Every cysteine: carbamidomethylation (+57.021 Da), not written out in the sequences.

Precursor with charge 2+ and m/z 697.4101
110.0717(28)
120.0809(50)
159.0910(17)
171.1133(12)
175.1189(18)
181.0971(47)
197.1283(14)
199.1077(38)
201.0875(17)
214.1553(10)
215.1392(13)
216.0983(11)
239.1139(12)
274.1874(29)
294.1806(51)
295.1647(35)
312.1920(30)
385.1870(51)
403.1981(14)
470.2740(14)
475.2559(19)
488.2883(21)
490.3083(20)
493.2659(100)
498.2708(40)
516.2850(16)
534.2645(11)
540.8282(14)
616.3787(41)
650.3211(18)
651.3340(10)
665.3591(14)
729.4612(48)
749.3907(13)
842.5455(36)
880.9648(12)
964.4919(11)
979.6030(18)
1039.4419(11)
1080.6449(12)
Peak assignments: y1 +R = 175.1189, y6 = 616.3787, y7 +L = 729.4612, y8 +L = 842.5455, y9 +H = 979.6030, y9++ = 490.3083, y10 +T = 1080.6449, y10++ = 540.8282, b2 +EA = 201.0875, b6 = 665.3591, b5-H2O = 534.2645, Imm-H = 110.0717
Call: EAITHLLGVALTR
P(correct): 99%
Could also be: -
Monoisotopic mass: 1392.8089 Da
Bond coverage: 7 of 12
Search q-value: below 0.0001
From protein: Condensin complex subunit 1 (NCAPD2, Q15021)
Protein positions: 221-233
Taxon: Homo sapiens
Order taken from the database: E1-A2, G8-T12

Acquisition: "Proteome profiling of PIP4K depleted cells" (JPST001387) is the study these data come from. The origin of the sample is Homo sapiens. Experimental condition: strain: U2OS; material: cells. The digest was prepared with trypsin. Spectra were acquired on Q Exactive.